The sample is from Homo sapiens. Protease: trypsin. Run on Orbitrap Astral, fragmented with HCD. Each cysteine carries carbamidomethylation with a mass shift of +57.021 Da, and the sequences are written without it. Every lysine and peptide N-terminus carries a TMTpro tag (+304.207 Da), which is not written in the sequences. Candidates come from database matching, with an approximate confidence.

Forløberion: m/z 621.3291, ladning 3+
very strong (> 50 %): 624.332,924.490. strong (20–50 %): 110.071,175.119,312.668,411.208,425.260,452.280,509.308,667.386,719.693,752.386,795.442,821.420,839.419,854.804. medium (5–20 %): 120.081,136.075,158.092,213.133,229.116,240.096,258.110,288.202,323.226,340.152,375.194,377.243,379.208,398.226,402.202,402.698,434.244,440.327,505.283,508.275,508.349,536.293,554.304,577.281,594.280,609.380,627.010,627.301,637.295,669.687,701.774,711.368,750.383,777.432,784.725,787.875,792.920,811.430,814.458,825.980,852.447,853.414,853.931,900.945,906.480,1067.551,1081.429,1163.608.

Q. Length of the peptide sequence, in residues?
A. It contains 13 residues.

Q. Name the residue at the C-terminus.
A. That is arginine (R).

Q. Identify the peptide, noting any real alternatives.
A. FGDQSVEQIEHLR
Certainty: high, 99%

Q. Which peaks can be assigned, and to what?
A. 175.119: y1 | 288.202: y2 | 425.260: y3 | 213.133: y3^2 | 554.304: y4 | 667.386: y5 | 795.442: y6 | 398.226: y6^2 | 924.490: y7 | 452.280: b1 | 509.308: b2 | 624.332: b3 | 752.386: b4 | 839.419: b5 | 158.092: y1-NH3 | 536.293: y4-H2O | 777.432: y6-H2O | 906.480: y7-H2O | 811.430: a5 | 229.116: internal-VE | 240.096: internal-EQ-H2O | 258.110: internal-EQ | 110.071: immonium H | 120.081: immonium F

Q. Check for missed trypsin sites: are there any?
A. Zero.

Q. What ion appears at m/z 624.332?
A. The ion at m/z 624.332 is b3, corresponding to the first 3 residues (FGD), charge 1+.

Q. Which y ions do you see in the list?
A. y1, y2, y3, y4, y5, y6 and y7.

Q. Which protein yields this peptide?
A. TBC1 domain family member 8 (TBC1D8, O95759), residues 771 to 783.